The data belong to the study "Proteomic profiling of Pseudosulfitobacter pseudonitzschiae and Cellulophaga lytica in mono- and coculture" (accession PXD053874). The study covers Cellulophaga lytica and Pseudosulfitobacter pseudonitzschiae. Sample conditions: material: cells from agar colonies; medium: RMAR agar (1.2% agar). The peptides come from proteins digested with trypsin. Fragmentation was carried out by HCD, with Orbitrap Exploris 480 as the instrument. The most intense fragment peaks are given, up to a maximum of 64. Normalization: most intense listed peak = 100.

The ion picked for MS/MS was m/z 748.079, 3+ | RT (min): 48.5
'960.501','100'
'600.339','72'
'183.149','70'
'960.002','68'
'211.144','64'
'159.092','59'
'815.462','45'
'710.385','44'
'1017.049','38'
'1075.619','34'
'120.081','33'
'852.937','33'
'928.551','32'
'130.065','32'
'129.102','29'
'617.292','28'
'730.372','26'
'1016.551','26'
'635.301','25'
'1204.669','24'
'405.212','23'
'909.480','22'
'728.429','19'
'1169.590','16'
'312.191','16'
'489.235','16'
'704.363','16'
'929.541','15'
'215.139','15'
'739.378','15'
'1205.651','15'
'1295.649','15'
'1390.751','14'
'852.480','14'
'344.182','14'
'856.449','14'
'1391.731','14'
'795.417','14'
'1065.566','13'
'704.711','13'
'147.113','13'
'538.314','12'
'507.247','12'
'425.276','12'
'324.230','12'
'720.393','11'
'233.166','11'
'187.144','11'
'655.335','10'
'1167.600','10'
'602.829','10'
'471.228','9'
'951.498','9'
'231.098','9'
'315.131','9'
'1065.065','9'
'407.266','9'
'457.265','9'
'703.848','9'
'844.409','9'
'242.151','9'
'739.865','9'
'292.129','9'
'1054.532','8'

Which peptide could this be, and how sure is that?
- LPITIDQAWEFLSKPENLK (99%)

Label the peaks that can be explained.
[(120.081, "imm. F"), (129.102, "y1-H2O"), (147.113, "y1"), (159.092, "imm. W"), (183.149, "a2"), (187.144, "internal-IT-CO"), (211.144, "b2"), (215.139, "internal-IT"), (312.191, "internal-PIT"), (315.131, "internal-DQA"), (324.230, "b3"), (407.266, "b4-H2O"), (425.276, "b4"), (538.314, "y9^2"), (600.339, "y5"), (602.829, "y10^2"), (710.385, "y18^3"), (728.429, "y6"), (795.417, "y13^2"), (815.462, "y7"), (844.409, "y14-NH3^2"), (852.480, "b8"), (852.937, "y14^2"), (909.480, "y15^2"), (928.551, "y8"), (951.498, "y16-NH3^2"), (960.002, "y16^2"), (960.501, "y16^2 M+1"), (1016.551, "y17^2"), (1017.049, "y17^2 M+1"), (1065.065, "y18^2"), (1065.566, "y18^2 M+1"), (1075.619, "y9"), (1167.600, "b10"), (1204.669, "y10"), (1390.751, "y11")]